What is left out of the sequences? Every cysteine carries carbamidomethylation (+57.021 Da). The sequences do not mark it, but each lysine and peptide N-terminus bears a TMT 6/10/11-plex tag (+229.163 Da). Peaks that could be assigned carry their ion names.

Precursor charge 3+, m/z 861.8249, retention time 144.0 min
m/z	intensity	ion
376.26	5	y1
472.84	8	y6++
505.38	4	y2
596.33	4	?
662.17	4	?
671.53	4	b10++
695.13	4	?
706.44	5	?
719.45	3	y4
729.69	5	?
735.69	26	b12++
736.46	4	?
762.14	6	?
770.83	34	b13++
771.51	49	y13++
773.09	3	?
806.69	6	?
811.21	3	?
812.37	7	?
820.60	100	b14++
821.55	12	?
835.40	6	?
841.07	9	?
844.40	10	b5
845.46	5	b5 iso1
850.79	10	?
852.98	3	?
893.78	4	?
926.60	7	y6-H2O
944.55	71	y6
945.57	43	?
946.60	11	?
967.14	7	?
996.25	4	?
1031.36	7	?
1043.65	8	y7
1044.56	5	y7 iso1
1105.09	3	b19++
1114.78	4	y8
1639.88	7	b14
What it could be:
#1 FLPWATPGLEGAAVPQTLEK [0.99]
Modifications: only the fixed ones
Formula: C116[13C]8H193N25[15N]2O32
Error: +0.6 ppm
Matched intensity: 68%
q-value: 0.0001
From protein: Striated muscle preferentially expressed protein kinase (SPEG, Q15772)
Taxon: Homo sapiens
Order not fixed by the main ion series: F1-A5, T6-P7, G8-E10, G11-A12, P15-Q16, T17-L18

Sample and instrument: organism=Homo sapiens. The sample: fraction: 5. For digestion, trypsin was used. Fragmentation: CID; instrument: Orbitrap Fusion Lumos. Fragment m/z values are accurate only to about 0.5.